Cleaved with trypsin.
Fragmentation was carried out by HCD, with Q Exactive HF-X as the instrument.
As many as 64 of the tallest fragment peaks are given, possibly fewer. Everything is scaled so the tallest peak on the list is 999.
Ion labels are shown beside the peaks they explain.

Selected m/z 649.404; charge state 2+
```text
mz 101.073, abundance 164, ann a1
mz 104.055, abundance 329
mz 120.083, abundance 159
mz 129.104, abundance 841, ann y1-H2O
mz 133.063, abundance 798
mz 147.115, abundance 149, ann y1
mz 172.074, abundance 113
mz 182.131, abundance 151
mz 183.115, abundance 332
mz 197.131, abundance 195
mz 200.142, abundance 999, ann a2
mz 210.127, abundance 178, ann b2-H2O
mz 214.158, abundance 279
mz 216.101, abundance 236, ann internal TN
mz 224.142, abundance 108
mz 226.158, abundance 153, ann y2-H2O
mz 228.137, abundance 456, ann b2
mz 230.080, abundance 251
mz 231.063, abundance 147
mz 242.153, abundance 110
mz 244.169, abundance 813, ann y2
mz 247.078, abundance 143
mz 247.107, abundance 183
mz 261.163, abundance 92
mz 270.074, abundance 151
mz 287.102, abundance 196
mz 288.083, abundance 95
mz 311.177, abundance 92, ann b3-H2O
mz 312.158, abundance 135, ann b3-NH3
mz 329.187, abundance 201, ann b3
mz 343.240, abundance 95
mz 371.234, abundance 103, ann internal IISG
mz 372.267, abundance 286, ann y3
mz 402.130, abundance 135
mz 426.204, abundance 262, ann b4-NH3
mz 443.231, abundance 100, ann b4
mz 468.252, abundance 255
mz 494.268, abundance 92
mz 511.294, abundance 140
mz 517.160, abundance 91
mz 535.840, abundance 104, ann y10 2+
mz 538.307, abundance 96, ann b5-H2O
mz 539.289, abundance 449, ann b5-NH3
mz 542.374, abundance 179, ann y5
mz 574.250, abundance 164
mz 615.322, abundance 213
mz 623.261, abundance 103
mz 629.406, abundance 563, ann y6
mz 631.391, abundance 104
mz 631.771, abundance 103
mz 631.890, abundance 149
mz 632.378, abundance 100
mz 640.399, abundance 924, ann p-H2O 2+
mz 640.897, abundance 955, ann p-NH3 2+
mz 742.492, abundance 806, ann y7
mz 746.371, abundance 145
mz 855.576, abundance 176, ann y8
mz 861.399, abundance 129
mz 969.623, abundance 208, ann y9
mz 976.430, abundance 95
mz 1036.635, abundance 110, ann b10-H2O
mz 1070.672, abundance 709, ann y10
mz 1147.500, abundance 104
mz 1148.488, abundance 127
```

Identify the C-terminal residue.
The residue is lysine (K).

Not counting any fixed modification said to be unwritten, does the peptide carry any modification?
Negative.

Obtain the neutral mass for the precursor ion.
The neutral mass is 1296.793 Da, from (m/z − 1.00728) × 2.

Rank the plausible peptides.
QVTNIISGIKPK - confident, 99%

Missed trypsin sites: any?
Count: 0.

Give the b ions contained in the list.
b2, b3 and b4.

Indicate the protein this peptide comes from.
dTDP-glucose 4,6-dehydratase (rfbB, A0AB35FXM6, Leuconostoc gelidum), residues 205 to 216 (other genes whose proteins hold it: 2).

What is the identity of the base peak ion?
m/z 200.142 is assigned as a2, that is, the first 2 residues (QV), charge 1+, minus CO.